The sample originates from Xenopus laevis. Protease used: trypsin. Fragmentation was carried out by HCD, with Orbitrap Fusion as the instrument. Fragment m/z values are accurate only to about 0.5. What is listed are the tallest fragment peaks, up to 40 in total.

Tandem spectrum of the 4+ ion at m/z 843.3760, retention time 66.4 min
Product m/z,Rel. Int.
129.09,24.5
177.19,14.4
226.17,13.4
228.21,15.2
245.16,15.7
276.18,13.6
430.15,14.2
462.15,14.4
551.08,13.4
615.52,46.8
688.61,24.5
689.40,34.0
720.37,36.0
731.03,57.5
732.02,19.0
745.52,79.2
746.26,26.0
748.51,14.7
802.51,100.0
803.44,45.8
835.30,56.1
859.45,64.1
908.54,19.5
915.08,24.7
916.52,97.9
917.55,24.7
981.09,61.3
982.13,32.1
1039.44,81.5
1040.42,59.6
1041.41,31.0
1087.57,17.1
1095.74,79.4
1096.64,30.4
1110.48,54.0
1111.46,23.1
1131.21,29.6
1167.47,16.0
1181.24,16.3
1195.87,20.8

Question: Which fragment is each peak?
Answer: b13++ (802.51) | b15++ (916.52) | y8+ (1039.44) | b18++ (1095.74) | b12++ (745.52) | b16++ (981.09) | y8+ isotope (1040.42) | b18+++ (731.03) | y6+ (835.30) | y9+ (1110.48) | b10++ (615.52) | y5+ (720.37) | b19++ (1131.21) | a1+ (129.09) | y9+ isotope (1111.46) | y3+ (462.15) | b4+ (430.15) | y2+ (276.18) | b9++ (551.08)

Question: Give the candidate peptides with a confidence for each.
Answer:
#1 RTGDQEERQEFINLDENDAAGFDEEWTR [99%]